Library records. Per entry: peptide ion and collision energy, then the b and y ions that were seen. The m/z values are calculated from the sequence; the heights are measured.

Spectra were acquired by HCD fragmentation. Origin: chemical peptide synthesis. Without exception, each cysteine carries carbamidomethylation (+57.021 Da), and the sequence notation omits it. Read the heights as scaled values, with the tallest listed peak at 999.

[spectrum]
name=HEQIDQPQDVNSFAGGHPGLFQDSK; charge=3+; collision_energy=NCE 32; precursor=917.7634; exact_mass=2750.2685
891.46  999 <y(8)+>, 751.34  863 <b(6)+>, 267.11  452 <b(2)+>, 623.28  390 <b(5)+>, 234.14  344 <y(2)+>, 508.25  237 <b(4)+>,
1142.56  224 <y(11)+>, 624.30  221 <y(5)+>, 1213.60  204 <y(12)+>, 1091.48  202 <b(9)+>, 1000.98  194 <y(19)++>, 395.17  192 <b(3)+>,
1190.54  97 <b(10)+>, 349.17  97 <y(3)+>, 794.40  92 <y(7)+>, 546.24  88 <b(9)++>, 477.23  87 <y(4)+>, 1561.74  86 <y(15)+>,
696.31  83 <b(12)++>, 976.45  81 <b(8)+>, 1360.66  80 <y(13)+>, 1447.70  75 <y(14)+>, 1085.54  72 <y(10)+>, 147.11  69 <y(1)+>,
607.30  65 <y(12)++>, 724.35  64 <y(14)++>, 737.38  64 <y(6)+>, 571.78  62 <y(11)++>, 930.92  60 <b(17)++>, 1028.52  52 <y(9)+>,
830.91  51 <y(16)++>, 781.37  50 <y(15)++>, 680.84  44 <y(13)++>, 1259.57  43 <b(23)++>, 1304.59  37 <b(11)+>, 1723.77  37 <b(16)+>,
1065.01  35 <y(20)++>, 514.76  30 <y(9)++>, 1391.62  29 <b(12)+>, 848.39  25 <b(7)+>, 1775.83  25 <y(17)+>, 595.78  25 <b(10)++>,
888.42  25 <y(17)++>, 1609.72  24 <b(14)+>, 1243.09  22 <y(23)++>, 1179.06  22 <y(22)++>, 424.70  19 <b(7)++>, 1064.50  18 <b(20)++>,
1660.81  16 <y(16)+>, 1122.52  15 <y(21)++>, 376.17  14 <b(6)++>, 488.73  13 <b(8)++>, 446.23  12 <y(8)++>, 1007.95  12 <b(19)++>,
1538.69  11 <b(13)+>, 1138.03  9 <b(21)++>, 1202.06  9 <b(22)++>, 952.45  9 <y(18)++>, 1903.89  8 <y(18)+>, 769.85  8 <b(13)++>,
979.44  8 <b(18)++>, 1860.83  8 <b(17)+>, 652.80  8 <b(11)++>

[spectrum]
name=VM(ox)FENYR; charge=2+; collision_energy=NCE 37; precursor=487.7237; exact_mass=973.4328
728.34  999 <y(5)+>, 581.27  345 <y(4)+>, 452.23  324 <y(3)+>, 175.12  249 <y(1)+>, 247.11  138 <b(2)+>, 338.18  99 <y(2)+>,
875.37  57 <y(6)+>, 637.27  11 <b(5)+>, 394.18  5 <b(3)+>, 364.67  3 <y(5)++>

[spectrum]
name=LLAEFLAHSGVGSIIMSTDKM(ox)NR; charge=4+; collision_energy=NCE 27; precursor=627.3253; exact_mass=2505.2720
760.71  999 <y(21)+++>, 798.40  245 <y(22)+++>, 227.18  230 <b(2)+>, 737.03  128 <y(20)+++>, 694.02  101 <y(19)+++>, 806.40  74 <y(15)++>,
874.92  71 <y(16)++>, 740.05  49 <b(21)+++>, 762.88  45 <y(14)++>, 607.30  44 <y(17)+++>, 910.44  43 <y(17)++>, 583.62  37 <y(16)+++>,
644.99  34 <y(18)+++>, 556.27  31 <y(9)++>, 656.32  27 <y(11)++>, 998.44  26 <y(8)+>, 564.29  26 <y(4)+>, 867.40  26 <y(7)+>,
298.21  24 <b(3)+>, 340.16  24 <y(5)++>, 282.65  22 <y(4)++>, 684.83  19 <y(12)++>, 434.20  16 <y(7)++>, 427.26  15 <b(4)+>,
598.33  12 <b(12)++>, 574.32  10 <b(5)+>, 175.12  9 <y(1)+>

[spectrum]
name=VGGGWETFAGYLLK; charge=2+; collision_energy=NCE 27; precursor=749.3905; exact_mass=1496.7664
1041.56  999 <y(9)+>, 912.52  936 <y(8)+>, 811.47  526 <y(7)+>, 664.40  445 <y(6)+>, 593.37  379 <y(5)+>, 457.22  298 <b(5)+>,
373.28  227 <y(3)+>, 260.20  208 <y(2)+>, 586.26  205 <b(6)+>, 1227.64  199 <y(10)+>, 147.11  180 <y(1)+>, 1398.71  159 <y(13)+>,
271.14  154 <b(4)+>, 157.10  136 <b(2)+>, 699.86  118 <y(13)++>, 214.12  109 <b(3)+>, 1341.68  106 <y(12)+>, 536.34  83 <y(4)+>,
1284.66  80 <y(11)+>, 614.32  77 <y(10)++>, 687.31  71 <b(7)+>, 1238.58  48 <b(12)+>, 834.38  47 <b(8)+>, 1125.50  46 <b(11)+>,
905.42  46 <b(9)+>, 671.35  37 <y(12)++>, 1351.67  24 <b(13)+>, 962.44  23 <b(10)+>, 136.07  12 <imm. Y>, 642.83  10 <y(11)++>,
521.28  4 <y(9)++>

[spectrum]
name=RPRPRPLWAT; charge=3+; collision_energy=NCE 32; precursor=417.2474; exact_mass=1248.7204
120.07  999 <y(1)+>, 530.32  408 <b(8)++>, 437.28  391 <b(7)++>, 565.84  234 <b(9)++>, 205.63  143 <b(3)++>, 191.10  119 <y(2)+>,
507.32  100 <b(4)+>, 254.16  97 <b(2)+>, 840.47  92 <y(7)+>, 380.74  76 <b(6)++>

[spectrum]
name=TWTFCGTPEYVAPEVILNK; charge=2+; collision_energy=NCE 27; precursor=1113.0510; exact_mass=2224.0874
1371.75  999 <y(12)+>, 812.49  514 <y(7)+>, 883.52  374 <y(8)+>, 1529.82  229 <y(14)+>, 374.24  195 <y(3)+>, 288.13  176 <b(2)+>,
261.16  117 <y(2)+>, 1145.66  105 <y(10)+>, 389.18  98 <b(3)+>, 487.32  96 <y(4)+>, 982.59  96 <y(9)+>, 854.35  92 <b(7)+>,
1472.80  90 <y(13)+>

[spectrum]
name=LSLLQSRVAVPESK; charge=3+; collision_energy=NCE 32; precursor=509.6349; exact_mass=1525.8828
707.41  999 <y(13)++>, 663.89  768 <y(12)++>, 460.24  636 <y(4)+>, 607.35  543 <y(11)++>, 234.14  355 <y(2)+>, 550.81  330 <y(10)++>,
201.12  283 <b(2)+>, 147.11  118 <y(1)+>, 486.78  90 <y(9)++>, 559.31  48 <y(5)+>, 314.21  38 <b(3)+>, 630.35  37 <y(6)+>,
443.26  21 <y(8)++>, 1100.61  20 <y(10)+>, 972.55  16 <y(9)+>, 729.41  15 <y(7)+>, 968.59  15 <b(9)+>, 399.75  12 <b(7)++>,
427.29  11 <b(4)+>, 230.62  10 <y(4)++>